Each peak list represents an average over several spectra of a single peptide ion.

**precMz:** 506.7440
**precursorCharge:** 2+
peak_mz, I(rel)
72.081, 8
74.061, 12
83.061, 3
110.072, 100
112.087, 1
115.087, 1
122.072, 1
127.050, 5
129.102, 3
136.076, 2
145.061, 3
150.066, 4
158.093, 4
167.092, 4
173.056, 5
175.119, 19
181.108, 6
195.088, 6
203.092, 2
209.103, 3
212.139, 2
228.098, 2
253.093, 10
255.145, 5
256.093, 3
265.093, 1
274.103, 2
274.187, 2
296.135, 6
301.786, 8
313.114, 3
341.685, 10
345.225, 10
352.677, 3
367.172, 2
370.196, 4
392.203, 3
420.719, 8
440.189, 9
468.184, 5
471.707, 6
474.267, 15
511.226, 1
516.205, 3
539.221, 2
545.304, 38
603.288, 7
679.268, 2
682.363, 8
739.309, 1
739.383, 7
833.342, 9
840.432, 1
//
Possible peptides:
* GDTGHAEAVR, almost certain, 99%
Monoisotopic mass: 1011.4734 Da; Matched intensity: 79%; Protein: Peptide methionine sulfoxide reductase MsrA (msrA, P0A744); Residues: 89-98
Labelled peaks: immonium V (72.08) | immonium T (74.06) | immonium H (110.07) | immonium R-NH3 (112.09) | a2 (145.06) | y1-NH3 (158.09) | GH-CO internal (167.09) | b2 (173.06) | y1 (175.12) | HA-CO internal (181.11) | GH internal (195.09) | HA internal (209.10) | b3-H2O (256.09) | b3 (274.10) | y2 (274.19) | TGH internal (296.14) | b4-H2O (313.11) | y6++ (341.69) | y3 (345.23) | TGHA internal (367.17) | y7++ (370.20) | y8++ (420.72) | a5 (440.19) | b5 (468.18) | y4 (474.27) | a6 (511.23) | b6 (539.22) | y5 (545.30) | y6 (682.36) | y7 (739.38) | y8 (840.43)

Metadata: The origin of the sample is Escherichia coli. The fragmentation method was HCD.